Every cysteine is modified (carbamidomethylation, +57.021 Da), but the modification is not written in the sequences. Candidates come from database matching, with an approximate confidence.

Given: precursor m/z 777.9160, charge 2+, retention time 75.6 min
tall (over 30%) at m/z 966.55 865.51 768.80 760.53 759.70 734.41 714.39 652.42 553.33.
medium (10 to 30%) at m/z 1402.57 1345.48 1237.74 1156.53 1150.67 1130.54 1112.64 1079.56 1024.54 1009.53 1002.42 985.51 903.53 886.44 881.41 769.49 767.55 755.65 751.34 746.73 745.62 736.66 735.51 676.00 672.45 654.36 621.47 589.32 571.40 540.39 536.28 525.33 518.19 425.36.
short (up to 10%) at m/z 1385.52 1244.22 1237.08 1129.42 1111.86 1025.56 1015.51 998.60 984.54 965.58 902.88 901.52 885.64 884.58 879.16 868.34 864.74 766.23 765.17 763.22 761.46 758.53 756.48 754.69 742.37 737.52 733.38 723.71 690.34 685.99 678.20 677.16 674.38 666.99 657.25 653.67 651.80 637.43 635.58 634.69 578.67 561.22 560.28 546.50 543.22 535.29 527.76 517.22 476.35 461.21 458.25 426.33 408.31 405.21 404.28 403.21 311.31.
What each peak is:
311.31	y3
405.21	b4
408.31	y4-17
425.36	y4
426.33	y4 isotope
458.25	b5-18
476.35	b5
535.29	y5-18
536.28	y5-17
540.39	y10(2+)
553.33	y5
561.22	a6
571.40	b6-18
589.32	b6
652.42	y6
672.45	b7-18
676.00	y13(2+)
690.34	b7
733.38	y7-18
734.41	y7-17
735.51	y7-17 isotope
751.34	y7
768.80	precursor-18(2+)
865.51	y8
886.44	b9-17
903.53	b9
966.55	y9
984.54	b10-18
985.51	b10-17
1002.42	b10
1079.56	y10
1112.64	b11-18
1130.54	b11
1150.67	y11
1237.74	y12
1402.57	b14
Interpretation: GM(ox)LSALTNVVQNTGK(+6) (99%)
Chemical formula: C58[13C]6H113N19O23S; Mass error: -0.3 ppm; Share of listed intensity explained: 48%; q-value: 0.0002; Observed mass: 1553.817 Da; Order not fixed by the main ion series: G1-M2, T13-G14

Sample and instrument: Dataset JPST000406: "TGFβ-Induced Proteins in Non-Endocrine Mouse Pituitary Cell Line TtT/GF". Species of origin: Mus musculus. Recorded for this sample: strain: TtT/GF; material: cultured cells; silac mix: vehicle (light) and TGFβ (heavy); fraction: fraction 24. Digestion protease: trypsin. Instrument = LTQ Orbitrap. Fragments were measured at unit resolution, so match them within 0.5 m/z.